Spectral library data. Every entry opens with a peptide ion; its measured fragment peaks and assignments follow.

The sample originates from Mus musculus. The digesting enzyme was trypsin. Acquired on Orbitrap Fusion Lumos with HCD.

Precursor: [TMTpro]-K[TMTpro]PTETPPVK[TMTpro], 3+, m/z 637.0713
149.130, 98
149.137, 152
149.142, 220
149.150, 431
149.157, 148
149.163, 160
149.169, 92
157.108, 83
175.119, 264
178.257, 281
179.049, 339
210.024, 82
213.087, 215
225.170, 138
230.170, 462
232.175, 90
250.085, 92
262.151, 259
270.192, 99
284.123, 92
305.214, 350 = whole tag
323.224, 138
355.264, 84
365.225, 141
369.262, 346 = b1++
372.750, 256 = y4++
388.288, 254
404.281, 118
426.214, 82
427.209, 122
451.320, 695 = y1
462.164, 93
468.275, 119
501.027, 89
518.835, 91
532.833, 280 = b4++
550.386, 101 = y2
561.345, 85
569.358, 103
577.378, 115
578.377, 134
583.354, 285 = b5++
585.359, 84
590.373, 82
596.337, 225
628.324, 145
647.444, 271 = y3
695.398, 109
737.516, 220 = b1
744.495, 999 = y4
810.433, 206
811.436, 326
845.530, 126 = y5
875.037, 247
875.536, 305
877.029, 139
878.038, 363
1003.484, 302
1011.518, 111
1064.653, 116 = b4
1115.610, 119
1116.629, 219
1165.701, 90 = b5
1172.684, 242 = y8
Chance of being right: 0.99

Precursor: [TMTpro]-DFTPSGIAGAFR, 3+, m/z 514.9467
101.071, 62
120.081, 117 = Imm-F
143.118, 43
157.097, 64 = int(PS-CO)
158.093, 37 = y1-NH3
167.082, 42 = int(PS-H2O)
175.119, 200 = y1
178.263, 41
185.092, 52 = int(PS)
200.139, 40
224.103, 102 = int(PSG-H2O)
230.171, 38
242.114, 62 = int(PSG)
242.150, 121 = int(GIA)
250.636, 174
305.161, 72 = y2-NH3
311.680, 37
327.203, 63
343.180, 51
344.164, 39
352.219, 35
376.288, 36
386.185, 60
393.225, 35 = y3
403.213, 183
404.283, 147
420.242, 392 = b1
438.241, 45 = y9++
440.233, 68
450.246, 294 = y4
475.320, 140
482.255, 41
483.238, 174
500.266, 999
504.257, 34 = y5-NH3
521.284, 521 = y5
539.315, 107 = a2
567.310, 430 = b2
576.369, 58
599.334, 318
603.361, 48
604.363, 949
624.329, 103
634.368, 79 = y6
640.363, 103 = a3
650.348, 148 = b3-H2O
668.358, 530 = b3
675.437, 90
691.389, 273 = y7
702.430, 50
703.432, 936
709.382, 45
710.367, 102
727.393, 296
778.422, 337 = y8
788.407, 88
816.516, 248
840.478, 81
852.444, 36 = b5
857.464, 54 = y9-H2O
875.474, 246 = y9
891.453, 41 = b6-H2O
909.465, 163 = b6
944.575, 93
Chance of being right: 0.99

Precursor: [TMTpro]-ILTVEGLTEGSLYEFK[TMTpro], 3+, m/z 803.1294
100.453, 35
100.896, 36
102.055, 78 = Imm-E
104.107, 88
109.065, 42
113.423, 39
113.991, 47
118.029, 45
124.780, 54
136.076, 175 = Imm-Y
140.798, 51
151.006, 51
158.964, 95
166.123, 59
169.061, 53 = int(EG-H2O)
178.259, 999
187.071, 67 = int(EG)
197.603, 57
203.102, 79 = int(TE-CO)
211.929, 62
230.171, 145
231.097, 166 = int(TE)
248.279, 64
265.119, 66 = int(YE-CO)
275.163, 73
293.114, 97 = int(YE)
305.214, 100 = whole tag
313.599, 68
338.910, 67
357.250, 82
387.000, 86
388.290, 83
418.298, 344 = b1
430.775, 131
451.321, 531 = y1
459.286, 159
515.827, 100
531.383, 214 = b2
557.346, 131
566.353, 160
598.389, 579 = y2
614.423, 175 = b3-H2O
632.431, 366 = b3
642.142, 80
685.390, 133
709.424, 93 = y3-H2O
712.467, 74
713.489, 139 = b4-H2O
727.434, 420 = y3
731.497, 325 = b4
761.370, 75
823.511, 69
860.544, 300 = b5
861.536, 134
890.495, 463 = y4
891.588, 79
917.563, 612 = b6
1003.581, 85 = y5
1030.649, 403 = b7
1386.781, 104 = b11-H2O
1874.356, 93
Chance of being right: 0.99

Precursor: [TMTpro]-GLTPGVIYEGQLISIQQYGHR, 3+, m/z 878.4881
136.076, 296 = Imm-Y
155.081, 67 = int(PG)
175.119, 197 = y1
178.263, 215
186.088, 107 = int(GQ)
226.155, 95
230.171, 142
249.160, 61 = int(IY-CO)
254.150, 82 = int(PGV)
265.118, 71 = int(YE-CO)
277.155, 73 = int(IY)
293.113, 199 = int(YE)
297.119, 59
305.214, 121 = whole tag
348.257, 127
362.236, 56 = b1
365.725, 111
369.200, 81 = y3
401.262, 56
406.198, 58 = int(IYE)
415.259, 242
424.287, 75
451.321, 125
452.284, 190
468.279, 57
471.802, 191
475.321, 191 = b2
532.264, 126 = y4
553.332, 159
558.358, 122 = b3-H2O
576.369, 842 = b3
660.321, 130 = y5
681.391, 98
714.416, 545
730.443, 666 = b5
752.426, 70
788.381, 303 = y6
801.516, 189 = a6
828.508, 105
829.512, 999 = b6
843.458, 482
869.479, 193
901.464, 183 = y7
913.510, 133
942.596, 623 = b7
971.471, 74 = y8-NH3
988.498, 887 = y8
1004.536, 75
1025.519, 75
1042.553, 125
1075.581, 59
1101.583, 617 = y9
1105.657, 134 = b8
1214.666, 307 = y10
1304.681, 129
1342.727, 75 = y11
1399.748, 282 = y12
1528.791, 136 = y13
1582.827, 75
1595.837, 93
1598.820, 80
1599.833, 93
1600.841, 212
1691.854, 116 = y14
Chance of being right: 0.99

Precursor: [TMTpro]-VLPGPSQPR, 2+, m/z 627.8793
112.991, 32
113.999, 34
122.291, 26
175.119, 50 = y1
230.171, 89
232.008, 28
232.177, 30
255.146, 193 = y2-NH3
264.988, 34
265.995, 64
272.172, 136 = y2
305.215, 110 = whole tag
313.152, 32 = int(PSQ)
321.156, 41
339.167, 26 = int(PGPS)
356.193, 45
376.288, 189 = a1
384.004, 35
385.007, 51
400.231, 36 = y3
404.283, 639 = b1
417.992, 71
418.994, 116
449.215, 55
467.226, 113 = int(PGPSQ)
476.016, 71
489.373, 44 = a2
517.368, 595 = b2
567.291, 27 = y5-NH3
580.311, 31
582.287, 23
584.316, 57 = y5
595.840, 60
618.875, 44 = precursor-H2O++
641.338, 62 = y6
671.443, 188 = b4
678.359, 65
704.338, 27
721.365, 148 = y7-NH3
738.391, 779 = y7
833.467, 25 = y8-H2O
834.450, 58 = y8-NH3
837.518, 27 = b6-H2O
851.475, 458 = y8
855.529, 55 = b6
950.544, 82
965.576, 26 = b7-H2O
983.586, 89 = b7
1007.566, 24
1023.581, 46
1025.589, 175
1076.590, 27
1077.591, 74
1079.601, 72
1082.610, 125
1094.616, 822
1096.625, 530
1097.626, 632
1099.635, 882
1100.633, 999
1123.615, 53
1124.618, 68
1126.625, 47
1128.631, 63
Chance of being right: 0.99